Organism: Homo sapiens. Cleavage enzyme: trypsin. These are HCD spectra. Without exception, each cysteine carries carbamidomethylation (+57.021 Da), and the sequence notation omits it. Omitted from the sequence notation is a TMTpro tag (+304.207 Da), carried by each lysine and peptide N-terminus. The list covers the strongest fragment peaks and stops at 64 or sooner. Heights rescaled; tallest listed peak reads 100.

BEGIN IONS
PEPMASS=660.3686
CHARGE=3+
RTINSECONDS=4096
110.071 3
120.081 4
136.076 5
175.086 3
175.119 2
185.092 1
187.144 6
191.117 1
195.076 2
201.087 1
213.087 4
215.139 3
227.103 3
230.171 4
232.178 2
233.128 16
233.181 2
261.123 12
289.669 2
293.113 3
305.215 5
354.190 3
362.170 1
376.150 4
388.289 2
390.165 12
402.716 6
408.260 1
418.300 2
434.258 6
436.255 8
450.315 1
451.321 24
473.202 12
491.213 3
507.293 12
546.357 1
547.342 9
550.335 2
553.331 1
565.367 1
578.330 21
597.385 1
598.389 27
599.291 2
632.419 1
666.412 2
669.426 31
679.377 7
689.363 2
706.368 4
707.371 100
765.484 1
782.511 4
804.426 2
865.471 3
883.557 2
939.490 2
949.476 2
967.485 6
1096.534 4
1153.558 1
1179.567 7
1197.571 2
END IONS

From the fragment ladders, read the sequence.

Charge 3+ and m/z 660.3686 put the neutral mass of the precursor at 1978.084 Da.

y series, read from the C-terminus, starting from water plus a proton (19.018):
y1 451.321: +432.303 = K(+304.21)
y2 598.389: +147.068 = F
y3 669.426: +71.037 = A
y4 782.511: +113.085 = L/I
y5 883.557: +101.046 = T
Going from the last y ion to the whole peptide (MH+): 1095.53 = a stretch of undetermined residues

Reading from the N-terminal end, the b series starts at a proton (1.007):
b1 436.255: +435.248 = M with the terminal +304.21
b2 507.293: +71.038 = A
b3 578.330: +71.037 = A
b4 707.371: +129.041 = E
b5 804.426: +97.055 = P
b6 967.485: +163.059 = Y
b7 1096.534: +129.049 = E
b8 1197.571: +101.037 = T

The peptide that matches is MAAEPYETIAFK, with a calculated mass of 1978.073 Da. These steps cannot tell L from I.

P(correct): 0.99
Fragment matches: 707.371 = b(4); 669.426 = y(3); 598.389 = y(2); 451.321 = y(1); 578.330 = b(3); 233.128 = internal PY-CO; 261.123 = internal PY; 390.165 = internal EPY; 507.293 = b(2); 436.255 = b(1); 679.377 = a(4); 1179.567 = b(8)-H2O; 967.485 = b(6); 187.144 = internal TI-CO; 305.215 = tag ion; 136.076 = imm(Y); 120.081 = imm(F); 1096.534 = b(7); 782.511 = y(4); 491.213 = internal PYET; 215.139 = internal TI; 227.103 = internal EP; 293.113 = internal YE; 804.426 = b(5); 883.557 = y(5); 939.490 = a(6); 1197.571 = b(8); 550.335 = a(3); 689.363 = b(4)-H2O; 949.476 = b(6)-H2O; 201.087 = internal AE; 765.484 = y(4)-NH3; 408.260 = a(1)